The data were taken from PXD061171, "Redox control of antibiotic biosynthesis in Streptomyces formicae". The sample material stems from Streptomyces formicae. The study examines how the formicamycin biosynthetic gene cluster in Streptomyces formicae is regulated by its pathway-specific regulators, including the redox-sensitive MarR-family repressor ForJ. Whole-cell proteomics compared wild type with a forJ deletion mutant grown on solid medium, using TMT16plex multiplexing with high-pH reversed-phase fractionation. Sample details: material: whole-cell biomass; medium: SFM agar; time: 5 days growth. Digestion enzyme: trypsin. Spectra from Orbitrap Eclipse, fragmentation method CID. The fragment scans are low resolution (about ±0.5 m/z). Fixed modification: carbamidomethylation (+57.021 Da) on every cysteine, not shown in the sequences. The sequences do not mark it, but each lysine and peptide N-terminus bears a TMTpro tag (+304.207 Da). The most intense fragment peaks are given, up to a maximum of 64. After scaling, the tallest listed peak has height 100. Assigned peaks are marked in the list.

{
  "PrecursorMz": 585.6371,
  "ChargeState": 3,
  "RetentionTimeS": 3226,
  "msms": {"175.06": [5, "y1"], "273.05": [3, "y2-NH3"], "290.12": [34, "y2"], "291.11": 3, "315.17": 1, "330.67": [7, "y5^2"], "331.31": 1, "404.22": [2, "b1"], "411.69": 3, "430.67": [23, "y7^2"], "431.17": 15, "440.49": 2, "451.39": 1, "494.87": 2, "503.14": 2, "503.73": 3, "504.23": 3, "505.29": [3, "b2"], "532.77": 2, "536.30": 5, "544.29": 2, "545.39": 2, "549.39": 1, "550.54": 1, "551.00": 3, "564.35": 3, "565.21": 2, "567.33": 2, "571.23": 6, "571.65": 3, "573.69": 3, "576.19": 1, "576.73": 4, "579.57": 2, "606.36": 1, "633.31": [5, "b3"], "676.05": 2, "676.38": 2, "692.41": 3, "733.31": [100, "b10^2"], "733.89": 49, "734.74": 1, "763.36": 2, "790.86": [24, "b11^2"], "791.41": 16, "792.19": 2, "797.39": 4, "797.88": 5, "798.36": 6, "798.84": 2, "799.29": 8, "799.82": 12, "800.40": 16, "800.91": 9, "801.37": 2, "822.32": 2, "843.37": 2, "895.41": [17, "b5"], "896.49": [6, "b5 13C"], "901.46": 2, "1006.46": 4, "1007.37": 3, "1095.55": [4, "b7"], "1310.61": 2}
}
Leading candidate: VTQFDAEVRDDR, near certain, 99%
Molecular formula: C68[13C]7H120N20[15N]2O26
Theoretical neutral mass: 1753.8920 Da
Error: -1.4 ppm
Matched intensity: 49%
Bonds covered: 7 of 11
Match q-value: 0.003
Observed mass: 1753.889 Da